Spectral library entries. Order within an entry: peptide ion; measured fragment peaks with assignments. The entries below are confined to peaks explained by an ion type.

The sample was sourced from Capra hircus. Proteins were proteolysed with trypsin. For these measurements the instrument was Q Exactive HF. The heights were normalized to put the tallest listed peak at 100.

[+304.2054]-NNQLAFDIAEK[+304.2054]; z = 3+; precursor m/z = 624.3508
    [101.071, 17%] "imm(Q)"
    [102.055, 25%] "imm(E)"
    [334.139, 15%] "int AFD"
    [419.253, 39%] "b1"
    [451.318, 81%] "y1"
    [562.352, 16%] "y2-H2O"
    [580.360, 38%] "y2"
    [633.365, 18%] "a3"
    [651.396, 50%] "y3"
    [661.356, 100%] "b3"
    [774.440, 48%] "b4"
    [879.503, 12%] "y5"
    [1107.575, 44%] "b7"
Confidence: 0.99

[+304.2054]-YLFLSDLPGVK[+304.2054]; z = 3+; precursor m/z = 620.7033
    [127.086, 12%] "int PG-CO"
    [155.081, 63%] "int PG"
    [183.149, 28%] "int LP-CO"
    [211.144, 26%] "int LP"
    [233.165, 12%] "int LF-CO"
    [261.160, 11%] "int LF"
    [305.210, 22%] "tag ion"
    [352.733, 33%] "y4^2"
    [440.276, 22%] "a1"
    [451.312, 70%] "y1"
    [468.272, 88%] "b1"
    [550.384, 17%] "y2"
    [553.365, 11%] "a2"
    [581.356, 100%] "b2"
    [607.404, 40%] "y3"
    [700.433, 20%] "a3"
    [704.459, 68%] "y4"
    [728.426, 77%] "b3"
    [841.516, 10%] "b4"
    [842.519, 10%] "b4 13C"
    [1043.573, 41%] "b6"
Confidence: 0.99

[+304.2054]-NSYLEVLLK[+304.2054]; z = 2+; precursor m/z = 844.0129
    [102.055, 11%] "imm(E)"
    [136.076, 18%] "imm(Y)"
    [305.210, 21%] "tag ion"
    [342.200, 8%] "int LEV"
    [391.260, 10%] "a1"
    [419.252, 80%] "b1"
    [451.314, 61%] "y1"
    [478.293, 15%] "a2"
    [488.274, 19%] "b2-H2O"
    [506.286, 53%] "b2"
    [564.401, 22%] "y2"
    [641.351, 29%] "a3"
    [651.335, 23%] "b3-H2O"
    [669.345, 57%] "b3"
    [677.478, 19%] "y3"
    [776.554, 13%] "y4"
    [782.429, 37%] "b4"
    [883.480, 12%] "a5"
    [894.454, 18%] "b5-NH3"
    [911.472, 95%] "b5"
    [912.477, 100%] "b5 13C"
    [993.527, 9%] "b6-NH3"
    [1010.545, 47%] "b6"
    [1011.547, 58%] "b6 13C"
    [1123.634, 20%] "b7"
Confidence: 0.99

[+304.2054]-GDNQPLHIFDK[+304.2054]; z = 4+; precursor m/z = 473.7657
    [101.071, 17%] "imm(Q)"
    [110.071, 100%] "imm(H)"
    [305.210, 14%] "tag ion"
    [348.203, 13%] "y3-H2O^2"
    [362.230, 31%] "b1"
    [451.314, 22%] "y1"
    [477.257, 29%] "b2"
    [566.341, 11%] "y2"
    [591.294, 9%] "b3"
    [713.410, 20%] "y3"
    [826.494, 10%] "y4"
Confidence: 0.99

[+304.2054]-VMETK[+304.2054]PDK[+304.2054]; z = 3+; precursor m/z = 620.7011
    [104.053, 10%] "imm(M)"
    [305.209, 52%] "tag ion"
    [332.201, 7%] "y3^2"
    [376.284, 18%] "a1"
    [404.277, 100%] "b1"
    [451.314, 65%] "y1"
    [507.321, 7%] "a2"
    [535.319, 30%] "b2"
    [548.345, 6%] "y4^2"
    [566.338, 16%] "y2"
    [599.359, 12%] "b5^2"
    [636.367, 9%] "a3"
    [645.385, 6%] "y3-H2O"
    [663.395, 96%] "y3"
    [664.367, 39%] "b3"
    [705.395, 6%] "b7^2"
    [720.403, 9%] "y7-NH3^2"
    [728.914, 7%] "y7^2"
    [747.398, 19%] "b4-H2O"
    [765.409, 15%] "b4"
    [794.438, 7%] "int METK[+304.2054]"
Confidence: 0.99

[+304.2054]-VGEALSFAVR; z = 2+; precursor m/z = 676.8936
    [102.055, 8%] "imm(E)"
    [158.093, 13%] "y1-NH3"
    [175.119, 75%] "y1"
    [257.162, 13%] "y2-NH3"
    [258.110, 14%] "int GEA"
    [305.210, 13%] "tag ion"
    [306.147, 14%] "int SFA"
    [345.225, 8%] "y3"
    [376.284, 11%] "a1"
    [404.279, 35%] "b1"
    [492.289, 7%] "y4"
    [579.330, 16%] "y5"
    [590.341, 14%] "b3"
    [661.382, 19%] "b4"
    [692.403, 14%] "y6"
    [763.445, 35%] "y7"
    [774.471, 10%] "b5"
    [892.505, 15%] "y8"
    [949.511, 100%] "y9"
    [990.562, 6%] "b7-H2O"
    [1079.609, 8%] "b8"
Confidence: 0.99